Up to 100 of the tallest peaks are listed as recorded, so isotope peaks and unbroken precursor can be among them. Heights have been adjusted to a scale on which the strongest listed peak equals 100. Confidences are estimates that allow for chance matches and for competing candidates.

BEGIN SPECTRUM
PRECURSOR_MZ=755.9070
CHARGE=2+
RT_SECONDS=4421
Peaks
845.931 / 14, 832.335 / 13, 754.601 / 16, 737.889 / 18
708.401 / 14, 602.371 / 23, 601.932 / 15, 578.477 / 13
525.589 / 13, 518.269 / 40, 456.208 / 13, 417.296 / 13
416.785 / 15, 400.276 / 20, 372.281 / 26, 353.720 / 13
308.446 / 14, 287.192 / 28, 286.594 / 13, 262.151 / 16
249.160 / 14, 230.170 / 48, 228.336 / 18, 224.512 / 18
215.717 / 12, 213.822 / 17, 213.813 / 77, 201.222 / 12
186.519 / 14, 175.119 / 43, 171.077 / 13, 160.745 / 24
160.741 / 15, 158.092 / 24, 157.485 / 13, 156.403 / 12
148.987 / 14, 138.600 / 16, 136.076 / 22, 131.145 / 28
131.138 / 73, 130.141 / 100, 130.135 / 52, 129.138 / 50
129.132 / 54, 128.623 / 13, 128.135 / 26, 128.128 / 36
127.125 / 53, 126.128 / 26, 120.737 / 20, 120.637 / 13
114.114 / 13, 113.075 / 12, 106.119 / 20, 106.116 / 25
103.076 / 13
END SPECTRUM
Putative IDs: {"[TMT6plex]-GITTYIDNAASR": "99%"}
PTMs: a TMT 6/10/11-plex tag on the N-terminus
Error: +0.3 ppm
Intensity explained: 56%
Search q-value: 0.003
Organism: Drosophila melanogaster
Neutral mass: 1509.799 Da
Order not shown by the fragments: Y5-D7, N8-A10
Peaks accounted for:
130.141,tag reporter
131.138,tag reporter
129.132,tag reporter
127.125,tag reporter
130.135,tag reporter
129.138,tag reporter
230.170,tag ion
175.119,y1
518.269,y5
128.128,tag reporter
287.192,b1
131.145,tag reporter
128.135,tag reporter
126.128,tag reporter
372.281,a2
158.092,y1-17
602.371,b4
136.076,imm(Y)
400.276,b2
262.151,y2

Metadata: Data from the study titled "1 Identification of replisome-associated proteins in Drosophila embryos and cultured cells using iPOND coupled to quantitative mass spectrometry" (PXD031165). The sample is from Drosophila melanogaster. Conditions of this sample: material: whole embryos; time: 3-5 h after egg laying (post-MZT); extract: iPOND streptavidin pull-down of EdU-labelled nascent chromatin; multiplexed conditions: EdU pulse and thymidine chase replicates. Protein digestion was performed with trypsin. Fragmentation was done with HCD.